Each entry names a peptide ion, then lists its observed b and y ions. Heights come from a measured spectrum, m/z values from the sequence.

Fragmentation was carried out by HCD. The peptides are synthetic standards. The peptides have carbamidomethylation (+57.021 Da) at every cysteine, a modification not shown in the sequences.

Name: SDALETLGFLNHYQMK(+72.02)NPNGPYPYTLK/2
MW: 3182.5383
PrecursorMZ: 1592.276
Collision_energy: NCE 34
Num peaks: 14
147.113 91 y1
260.197 105 y2
274.103 386 b3
361.245 230 y3
387.187 108 b4
621.361 999 y5
881.477 200 y7
938.498 205 y8
1052.541 137 y9
1149.594 575 y10
1263.637 146 y11
1298.638 121 b12
1463.753 114 y12
1920.916 102 b16

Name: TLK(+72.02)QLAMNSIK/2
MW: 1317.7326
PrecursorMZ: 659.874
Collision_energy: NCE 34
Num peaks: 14
147.113 479 y1
215.139 500 b2
260.197 84 y2
347.229 165 y3
415.255 415 b3
461.272 280 y4
543.314 61 b4
552.808 212 y9 2+
592.312 348 y5
663.349 816 y6
776.433 999 y7
858.475 75 b7
904.492 837 y8
1104.608 774 y9

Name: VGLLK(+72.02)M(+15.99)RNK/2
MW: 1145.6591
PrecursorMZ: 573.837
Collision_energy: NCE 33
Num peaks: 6
147.113 56 y1
157.097 853 b2
270.181 974 b3
764.408 32 y5
877.492 999 y6
990.576 348 y7

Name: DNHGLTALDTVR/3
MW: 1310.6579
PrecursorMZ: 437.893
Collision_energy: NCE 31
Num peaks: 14
175.119 558 y1
230.077 39 b2
274.187 56 y2
319.648 38 b6 2+
375.235 647 y3
424.158 163 b4
490.262 999 y4
537.242 203 b5
603.346 310 y5
638.289 123 b6
674.383 131 y6
709.326 539 b7
775.431 33 y7
1137.553 87 b11

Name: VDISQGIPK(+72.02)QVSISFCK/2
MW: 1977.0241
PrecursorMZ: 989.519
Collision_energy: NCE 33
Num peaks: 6
147.113 530 y1
215.103 492 b2
328.187 287 b3
415.219 294 b4
600.299 999 b6
713.383 316 b7

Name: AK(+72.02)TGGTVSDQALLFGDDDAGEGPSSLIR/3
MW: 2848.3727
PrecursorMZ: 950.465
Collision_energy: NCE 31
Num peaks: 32
175.119 959 y1
187.108 59 b3 2+
244.129 69 b5 2+
288.203 207 y2
344.187 61 b7 2+
373.208 184 b3
401.287 101 y3
430.230 121 b4
488.319 157 y4
544.765 122 b11 2+
551.280 77 y11 2+
687.367 11 b7
729.425 443 y7
768.352 144 y15 2+
774.399 14 b8
817.407 106 b16 2+
858.468 217 y8
889.426 23 b9
915.489 507 y9
980.984 35 y19 2+
986.527 93 y10
1088.522 180 b11
1101.553 112 y11
1181.538 999 b24 2+
1201.606 11 b12
1216.580 21 y12
1239.093 79 y25 2+
1314.690 152 b13
1388.629 200 y14
1389.675 30 y27 2+
1535.697 222 y15
1648.781 14 y16

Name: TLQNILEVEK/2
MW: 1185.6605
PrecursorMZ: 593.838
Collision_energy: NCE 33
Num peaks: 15
147.113 337 y1
215.139 566 b2
276.155 329 y2
343.198 147 b3
375.224 489 y3
457.241 111 b4
486.772 19 y8 2+
504.266 637 y4
543.314 13 y9 2+
570.325 117 b5
617.350 999 y5
730.435 408 y6
844.477 882 y7
972.536 896 y8
1085.620 49 y9

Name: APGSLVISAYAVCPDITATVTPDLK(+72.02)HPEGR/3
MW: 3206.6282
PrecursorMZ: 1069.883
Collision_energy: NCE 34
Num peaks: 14
175.119 631 y1
232.140 149 y2
426.235 199 b5
458.236 538 y4
560.791 134 y9 2+
595.295 260 y5
908.495 345 y7
1030.557 222 b11
1120.575 999 y9
1221.622 651 y10
1320.691 293 y11
1421.738 300 y12
1492.775 175 y13
1593.823 325 y14

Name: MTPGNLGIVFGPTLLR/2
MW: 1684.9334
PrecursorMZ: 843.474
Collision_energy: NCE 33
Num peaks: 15
175.119 144 y1
233.095 29 b2
288.203 33 y2
599.388 76 y5
614.297 15 b6
656.409 333 y6
727.430 163 y14 2+
803.477 500 y7
902.546 760 y8
1015.630 220 y9
1072.651 999 y10
1185.735 193 y11
1299.778 86 y12
1356.800 104 y13
1453.853 234 y14

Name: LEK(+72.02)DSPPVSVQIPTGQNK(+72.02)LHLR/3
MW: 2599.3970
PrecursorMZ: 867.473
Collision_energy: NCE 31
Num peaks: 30
175.119 680 y1
243.134 646 b2
288.203 201 y2
371.685 51 b6 2+
443.250 291 b3
469.745 47 b8 2+
513.261 17 b9 2+
538.346 147 y4
558.277 274 b4
618.346 806 y10 2+
626.825 87 b11 2+
645.309 175 b5
674.888 52 y11 2+
738.462 34 y5
742.362 184 b6
782.417 139 b14 2+
831.968 57 y14 2+
852.505 96 y6
930.029 61 y16 2+
938.483 101 b8
978.555 999 y17 2+
1022.071 20 y18 2+
1037.585 71 y8
1124.583 31 b10
1138.633 31 y9
1235.686 861 y10
1252.642 76 b11
1365.726 33 b12
1476.828 34 y12
1575.897 9 y13

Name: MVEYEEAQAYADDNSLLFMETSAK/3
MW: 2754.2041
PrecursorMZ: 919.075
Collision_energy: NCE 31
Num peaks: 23
147.113 795 y1
218.150 157 y2
231.116 999 b2
305.182 247 y3
360.159 548 b3
406.230 316 y4
523.222 30 b4
535.272 398 y5
666.313 906 y6
678.329 231 y12 2+
781.307 91 b6
813.381 846 y7
852.344 156 b7
852.893 114 y15 2+
888.411 44 y16 2+
926.465 788 y8
980.403 27 b8
1039.549 708 y9
1051.440 322 b9
1126.581 312 y10
1214.503 73 b10
1240.624 198 y11
1541.715 236 y14

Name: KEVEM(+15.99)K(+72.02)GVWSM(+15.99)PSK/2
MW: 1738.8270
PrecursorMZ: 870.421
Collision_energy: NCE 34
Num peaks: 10
147.113 199 y1
234.145 92 y2
258.145 150 b2
331.198 264 y3
357.213 74 b3
486.256 798 b4
565.265 231 y5
833.407 999 b6
850.413 170 y7
890.429 72 b7